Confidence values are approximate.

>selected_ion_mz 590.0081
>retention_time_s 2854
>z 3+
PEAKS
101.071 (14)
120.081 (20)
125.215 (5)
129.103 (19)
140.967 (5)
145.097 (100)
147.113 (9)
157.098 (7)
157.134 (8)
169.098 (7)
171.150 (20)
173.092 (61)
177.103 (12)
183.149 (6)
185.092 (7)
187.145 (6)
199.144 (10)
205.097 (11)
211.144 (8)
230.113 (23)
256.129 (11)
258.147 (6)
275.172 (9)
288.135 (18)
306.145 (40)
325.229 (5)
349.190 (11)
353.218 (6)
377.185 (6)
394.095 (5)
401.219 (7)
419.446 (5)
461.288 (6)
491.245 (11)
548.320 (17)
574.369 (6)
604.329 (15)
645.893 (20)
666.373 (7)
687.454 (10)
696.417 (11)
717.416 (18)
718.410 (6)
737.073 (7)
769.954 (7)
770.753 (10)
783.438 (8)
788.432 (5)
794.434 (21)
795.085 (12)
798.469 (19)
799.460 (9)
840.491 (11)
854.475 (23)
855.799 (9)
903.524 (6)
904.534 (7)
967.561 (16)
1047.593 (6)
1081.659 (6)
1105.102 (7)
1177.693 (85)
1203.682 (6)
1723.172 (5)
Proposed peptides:
- TAGFTLPLLHLLSEQK, 0.99
Formula: C82H134N20O23
Precursor mass error: +5.3 ppm
Explained intensity: 70%
Backbone bonds with an ion: 12 of 15
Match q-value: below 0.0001
Taxon: Cellulophaga lytica
Observed mass: 1767.002 Da
Peak labels: 101.071 Q immonium, 120.081 F immonium, 129.103 y1-H2O, 145.097 a2, 147.113 y1, 173.092 b2, 177.103 int(GF-CO), 183.149 int(LP-CO), 205.097 int(GF), 211.144 int(LP), 230.113 b3, 258.147 y2-NH3, 275.172 y2, 288.135 int(GFT-H2O), 306.145 int(GFT), 349.190 a4, 377.185 b4, 461.288 int(PLLH), 491.245 y4, 574.369 int(PLLHL), 604.329 y5, 645.893 y11 2+, 687.454 int(PLLHLL), 696.417 y12 2+, 717.416 y6, 769.954 y13 2+, 783.438 b8-H2O, 798.469 y14 2+, 854.475 y7, 967.561 y8, 1177.693 y10

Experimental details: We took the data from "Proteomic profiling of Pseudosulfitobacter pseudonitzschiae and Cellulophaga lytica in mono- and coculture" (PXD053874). Species in the dataset: Cellulophaga lytica and Pseudosulfitobacter pseudonitzschiae. Experimental condition: material: cells from agar colonies; medium: RMAR agar (1.2% agar). Digestion enzyme: trypsin. These are HCD spectra acquired on Orbitrap Exploris 480.